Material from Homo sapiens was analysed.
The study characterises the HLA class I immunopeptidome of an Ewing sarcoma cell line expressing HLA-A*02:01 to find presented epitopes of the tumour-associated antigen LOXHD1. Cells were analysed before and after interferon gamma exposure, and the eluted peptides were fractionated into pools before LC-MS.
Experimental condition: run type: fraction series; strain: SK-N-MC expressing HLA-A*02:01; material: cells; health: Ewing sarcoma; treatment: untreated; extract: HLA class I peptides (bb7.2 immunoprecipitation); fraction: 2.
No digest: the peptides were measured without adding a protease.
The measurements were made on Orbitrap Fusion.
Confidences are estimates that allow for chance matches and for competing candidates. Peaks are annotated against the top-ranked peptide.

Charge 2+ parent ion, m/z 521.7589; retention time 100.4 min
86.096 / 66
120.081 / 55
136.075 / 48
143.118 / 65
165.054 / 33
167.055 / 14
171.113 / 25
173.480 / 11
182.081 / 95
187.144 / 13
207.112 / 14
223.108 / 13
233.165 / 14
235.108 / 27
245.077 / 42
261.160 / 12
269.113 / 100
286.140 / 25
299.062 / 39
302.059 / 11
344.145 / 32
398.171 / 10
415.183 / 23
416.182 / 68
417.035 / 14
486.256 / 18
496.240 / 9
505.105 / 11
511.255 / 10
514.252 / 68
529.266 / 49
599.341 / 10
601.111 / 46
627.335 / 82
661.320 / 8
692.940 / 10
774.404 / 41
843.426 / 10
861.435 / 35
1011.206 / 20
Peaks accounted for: 182.08 [y1] | 269.11 [y2] | 416.18 [y3] | 529.27 [y4] | 171.11 [b2] | 286.14 [b3] | 415.18 [b4] | 514.25 [b5] | 627.34 [b6] | 774.40 [b7] | 861.44 [b8] | 398.17 [y3-H2O] | 511.26 [y4-H2O] | 496.24 [b5-H2O] | 843.43 [b8-H2O] | 143.12 [a2] | 486.26 [a5] | 599.34 [a6] | 207.11 [internal FS-CO] | 233.17 [internal IF-CO] | 235.11 [internal FS] | 245.08 [internal DE] | 261.16 [internal IF] | 344.15 [internal DEV] | 86.10 [L/I immonium] | 120.08 [F immonium] | 136.08 [Y immonium]
Proposed peptide: GLDEVIFSY (prob. 99%)
Modified residues: none
Molecular formula: C49H71N9O16
Calculated mass: 1041.5019 Da
Matched intensity: 81%
Backbone bonds with an ion: 7 of 8
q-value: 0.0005
From protein: CUE domain-containing protein 2 (CUEDC2, Q9H467)
Taxon: Homo sapiens
Neutral mass: 1041.503 Da